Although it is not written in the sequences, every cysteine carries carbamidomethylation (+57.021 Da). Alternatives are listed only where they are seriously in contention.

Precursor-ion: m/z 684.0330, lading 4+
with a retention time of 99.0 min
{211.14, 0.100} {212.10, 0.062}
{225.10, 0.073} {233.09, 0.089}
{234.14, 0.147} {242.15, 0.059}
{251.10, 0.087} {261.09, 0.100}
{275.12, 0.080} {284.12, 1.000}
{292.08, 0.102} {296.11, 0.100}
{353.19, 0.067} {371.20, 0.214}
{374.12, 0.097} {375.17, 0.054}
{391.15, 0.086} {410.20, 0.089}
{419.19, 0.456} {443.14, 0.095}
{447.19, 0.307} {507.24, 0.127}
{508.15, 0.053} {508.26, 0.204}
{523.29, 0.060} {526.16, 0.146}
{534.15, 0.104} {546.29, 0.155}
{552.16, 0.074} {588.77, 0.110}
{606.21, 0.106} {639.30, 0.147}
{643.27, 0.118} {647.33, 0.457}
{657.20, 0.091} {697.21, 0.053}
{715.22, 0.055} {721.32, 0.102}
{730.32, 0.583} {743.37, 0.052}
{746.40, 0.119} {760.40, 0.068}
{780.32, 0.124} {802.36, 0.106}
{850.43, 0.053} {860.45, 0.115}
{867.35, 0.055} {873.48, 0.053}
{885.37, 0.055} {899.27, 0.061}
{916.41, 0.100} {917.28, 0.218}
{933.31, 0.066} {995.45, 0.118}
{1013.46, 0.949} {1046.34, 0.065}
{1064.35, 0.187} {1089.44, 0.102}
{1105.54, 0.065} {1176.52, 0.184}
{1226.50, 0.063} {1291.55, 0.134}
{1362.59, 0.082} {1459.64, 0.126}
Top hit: EMMCYSDFPIPADYPNYMHHSK (high)
PTMs: only the fixed ones
Chemical formula: C121H169N29O36S4
Bond coverage: 16 of 21
Protein: Flavin-containing monooxygenase (LOC127350568, A0A8C4DID8)
Organism: Dicentrarchus labrax
Observed mass: 2732.103 Da
Peak labels: [(211.14, "internal PI"), (212.10, "internal PN"), (225.10, "internal HS"), (233.09, "a2"), (234.14, "y2"), (251.10, "internal YS"), (261.09, "b2"), (275.12, "internal HH"), (284.12, "internal PAD"), (292.08, "internal MC"), (353.19, "y3-H2O"), (371.20, "y3"), (374.12, "b3-H2O"), (375.17, "internal YPN"), (447.19, "internal SDFP"), (507.24, "y8++"), (508.26, "y4"), (526.16, "internal CYSD"), (534.15, "b4-H2O"), (552.16, "b4"), (588.77, "y9++"), (639.30, "y5"), (643.27, "internal PNYMH"), (697.21, "b5-H2O"), (715.22, "b5"), (721.32, "y12-H2O++"), (730.32, "y12++"), (780.32, "internal PNYMHH"), (802.36, "y6"), (899.27, "b7-H2O"), (916.41, "y7"), (917.28, "b7"), (995.45, "y8-H2O"), (1013.46, "y8"), (1046.34, "b8-H2O"), (1064.35, "b8"), (1176.52, "y9"), (1291.55, "y10"), (1362.59, "y11"), (1459.64, "y12")]
Probably mixed in: AGIANLYGIAGSTNVTGDQVK, charge 3, m/z 683.69; its peaks: b3 242.15, y5 546.29, y6 647.33, y7 746.40, b8 760.40, y8 860.45, b9 873.48, y11 1105.54

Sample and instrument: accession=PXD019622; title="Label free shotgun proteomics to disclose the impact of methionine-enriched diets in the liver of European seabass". Sample: Dicentrarchus labrax. The sample was digested using trypsin. Data acquired on Q Exactive.